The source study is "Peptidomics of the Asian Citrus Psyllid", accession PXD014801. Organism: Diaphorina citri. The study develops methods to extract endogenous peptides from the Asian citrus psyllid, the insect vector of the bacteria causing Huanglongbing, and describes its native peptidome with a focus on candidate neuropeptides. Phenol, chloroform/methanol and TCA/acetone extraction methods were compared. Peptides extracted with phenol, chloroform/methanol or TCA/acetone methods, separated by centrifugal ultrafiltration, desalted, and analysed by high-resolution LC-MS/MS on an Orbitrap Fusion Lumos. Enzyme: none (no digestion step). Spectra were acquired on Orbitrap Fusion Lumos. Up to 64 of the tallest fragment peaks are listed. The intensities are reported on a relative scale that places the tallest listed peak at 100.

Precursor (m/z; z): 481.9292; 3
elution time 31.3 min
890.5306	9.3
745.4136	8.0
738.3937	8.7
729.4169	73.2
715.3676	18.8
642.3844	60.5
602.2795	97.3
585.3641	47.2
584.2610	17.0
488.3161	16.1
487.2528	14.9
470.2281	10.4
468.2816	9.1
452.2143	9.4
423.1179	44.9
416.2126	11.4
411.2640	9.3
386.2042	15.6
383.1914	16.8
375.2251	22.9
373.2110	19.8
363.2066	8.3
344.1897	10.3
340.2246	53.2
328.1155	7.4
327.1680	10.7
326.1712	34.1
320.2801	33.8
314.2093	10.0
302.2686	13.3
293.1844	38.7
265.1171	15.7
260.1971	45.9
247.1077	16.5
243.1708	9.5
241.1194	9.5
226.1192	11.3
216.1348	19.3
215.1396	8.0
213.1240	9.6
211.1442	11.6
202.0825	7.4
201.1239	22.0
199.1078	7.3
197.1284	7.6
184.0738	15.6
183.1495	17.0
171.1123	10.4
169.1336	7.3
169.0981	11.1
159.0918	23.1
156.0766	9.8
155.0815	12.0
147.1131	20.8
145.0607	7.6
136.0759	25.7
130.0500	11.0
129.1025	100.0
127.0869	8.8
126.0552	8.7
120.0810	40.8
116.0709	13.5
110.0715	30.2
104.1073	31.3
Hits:
- TDKAADISGPLDLK | confident, 99%
Mods: none
Chemical formula: C62H106N16O23
Monoisotopic mass: 1442.7617 Da
Precursor mass error: +2.8 ppm
Neutral mass: 1442.766 Da
Fragment assignments:
| m/z | ion |
|---|---|
| 129.10 | y1-H2O |
| 147.11 | y1 |
| 243.17 | y2-NH3 |
| 260.20 | y2 |
| 293.18 | y5 2+ |
| 326.17 | int PLD |
| 327.17 | b3-H2O |
| 375.23 | y3 |
| 383.19 | int GPLD |
| 386.20 | int DKAA |
| 416.21 | b4 |
| 470.23 | b5-NH3 |
| 487.25 | b5 |
| 488.32 | y4 |
| 585.36 | y5 |
| 602.28 | b6 |
| 642.38 | y6 |
| 715.37 | b7 |
| 729.42 | y7 |